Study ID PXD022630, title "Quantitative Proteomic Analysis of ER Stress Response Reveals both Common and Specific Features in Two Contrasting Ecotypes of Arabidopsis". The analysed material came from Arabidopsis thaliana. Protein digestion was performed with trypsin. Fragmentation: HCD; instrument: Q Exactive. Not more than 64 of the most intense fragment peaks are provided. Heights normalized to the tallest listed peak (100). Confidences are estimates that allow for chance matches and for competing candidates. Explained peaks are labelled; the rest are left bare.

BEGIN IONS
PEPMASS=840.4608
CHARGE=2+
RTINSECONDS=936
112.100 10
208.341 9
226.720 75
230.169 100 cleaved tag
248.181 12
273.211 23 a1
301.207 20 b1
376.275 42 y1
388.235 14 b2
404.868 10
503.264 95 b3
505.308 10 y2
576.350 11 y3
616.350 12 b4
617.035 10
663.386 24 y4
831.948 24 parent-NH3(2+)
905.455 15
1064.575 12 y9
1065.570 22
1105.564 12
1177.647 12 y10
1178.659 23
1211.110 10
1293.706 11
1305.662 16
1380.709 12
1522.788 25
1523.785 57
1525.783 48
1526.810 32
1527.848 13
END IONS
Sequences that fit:
1. [TMT6plex]-ASDLSGGSISAEK[TMT6plex] [firm]
Mods: a TMT 6/10/11-plex tag on the N-terminus and a TMT 6/10/11-plex tag on K13
Calculated monoisotopic mass: 1678.9143 Da
Precursor error: -4.3 ppm
Precursor neutral mass: 1678.907 Da